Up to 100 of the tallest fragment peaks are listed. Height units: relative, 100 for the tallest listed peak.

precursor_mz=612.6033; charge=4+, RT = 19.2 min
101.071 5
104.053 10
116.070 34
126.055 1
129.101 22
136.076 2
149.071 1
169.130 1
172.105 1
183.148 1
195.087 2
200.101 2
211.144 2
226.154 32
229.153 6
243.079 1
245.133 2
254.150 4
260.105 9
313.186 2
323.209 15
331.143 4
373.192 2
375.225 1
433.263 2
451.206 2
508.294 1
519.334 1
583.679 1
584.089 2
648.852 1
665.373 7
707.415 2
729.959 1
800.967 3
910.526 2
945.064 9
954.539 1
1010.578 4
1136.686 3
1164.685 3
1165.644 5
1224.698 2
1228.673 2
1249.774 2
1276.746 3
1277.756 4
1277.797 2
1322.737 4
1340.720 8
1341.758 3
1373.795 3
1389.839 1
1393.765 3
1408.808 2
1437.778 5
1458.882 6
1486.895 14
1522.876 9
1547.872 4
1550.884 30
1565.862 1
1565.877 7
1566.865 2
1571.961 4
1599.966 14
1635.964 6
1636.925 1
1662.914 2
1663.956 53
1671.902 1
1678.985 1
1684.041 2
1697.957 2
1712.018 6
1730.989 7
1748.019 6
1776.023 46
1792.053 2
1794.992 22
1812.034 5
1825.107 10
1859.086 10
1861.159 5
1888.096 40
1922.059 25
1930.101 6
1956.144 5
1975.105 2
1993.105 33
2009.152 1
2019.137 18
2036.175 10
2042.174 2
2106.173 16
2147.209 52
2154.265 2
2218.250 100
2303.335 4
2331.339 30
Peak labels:
- 1776.023: b(16)
- 116.070: y(1)
- 226.154: b(2)
- 323.209: b(3)
- 1825.107: b(17)-CH4SO
- 104.053: immonium M
- 945.064: b(17)^2
- 1712.018: b(16)-CH4SO
- 1748.019: a(16)
- 229.153: y(2)
- 1956.144: b(18)-CH4SO
- 101.071: immonium Q
- 1010.578: b(18)^2
- 1547.872: b(14)-H2O
- 1341.758: y(12)
- 1393.765: b(12)
- 211.144: y(2)-H2O
- 1662.914: b(15)
- 1566.865: b(14) isotope
- 1565.862: b(14)
Assignment: PKPPKPVSKM[Oxidation]RMATPLLMQALP
Confidence: uncertain
Alternatives: PKPPKPVSKMRM[Oxidation]ATPLLMQALP (outside chance)
From protein: HLA class II histocompatibility antigen gamma chain (CD74, P04233) | Measured neutral mass: 2446.384 Da

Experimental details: The specimen is from Homo sapiens. Recorded for this sample: run type: fraction series; strain: IHW09023; material: HLA-homozygous B lymphoblastoid cells; medium: RPMI with 15% fetal bovine serum and sodium pyruvate; extract: HLA-DQ-bound peptides (SPVL3 antibody affinity eluate); fraction: RP-HPLC fraction 24. These are peptides measured without any protease digest. MS/MS acquired on TripleTOF 5600.